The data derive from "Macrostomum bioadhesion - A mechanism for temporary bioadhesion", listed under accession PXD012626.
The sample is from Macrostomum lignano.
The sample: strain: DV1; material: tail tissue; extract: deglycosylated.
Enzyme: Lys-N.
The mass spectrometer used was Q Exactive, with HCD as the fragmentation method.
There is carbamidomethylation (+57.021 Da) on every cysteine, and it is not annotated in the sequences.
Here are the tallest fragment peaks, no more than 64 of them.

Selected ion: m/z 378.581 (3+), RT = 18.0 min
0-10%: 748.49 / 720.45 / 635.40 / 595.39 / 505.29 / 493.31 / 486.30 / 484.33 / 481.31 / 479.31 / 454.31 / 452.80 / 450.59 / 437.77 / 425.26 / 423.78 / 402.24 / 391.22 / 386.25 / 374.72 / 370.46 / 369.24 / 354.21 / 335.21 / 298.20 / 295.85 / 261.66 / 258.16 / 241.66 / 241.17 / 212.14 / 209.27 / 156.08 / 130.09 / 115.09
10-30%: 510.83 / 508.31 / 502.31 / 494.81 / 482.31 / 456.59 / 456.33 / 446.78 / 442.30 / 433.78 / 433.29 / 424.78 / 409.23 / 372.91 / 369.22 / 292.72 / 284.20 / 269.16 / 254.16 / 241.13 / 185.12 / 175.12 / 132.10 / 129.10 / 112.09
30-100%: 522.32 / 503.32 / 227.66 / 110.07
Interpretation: KTRIIPRHL [near certain]
Mods: none
Chemical formula: C51H92N18O11
Monoisotopic mass: 1132.7193 Da
Explained intensity: 59%
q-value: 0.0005
Specificity: one end was not made by the enzyme
Assignments: 110.07 is H immonium | 112.09 is R-NH3 immonium | 132.10 is y1 | 185.12 is b3-NH3++ | 212.14 is b2-H2O | 241.17 is b4-H2O++ | 241.66 is b4-NH3++ | 254.16 is internal PR | 258.16 is internal TR | 261.66 is y4++ | 269.16 is y2 | 298.20 is b5-NH3++ | 369.22 is b3-NH3 | 372.91 is precursor-NH3+++ | 386.25 is b3 | 391.22 is internal PRH | 424.78 is b7-NH3++ | 425.26 is y3 | 433.29 is b7++ | 452.80 is y7++ | 482.31 is b4-NH3 | 484.33 is internal TRII | 493.31 is b8-NH3++ | 494.81 is y8-NH3++ | 503.32 is y8++ | 505.29 is y4-NH3 | 522.32 is y4 | 595.39 is b5-NH3 | 635.40 is y5 | 748.49 is y6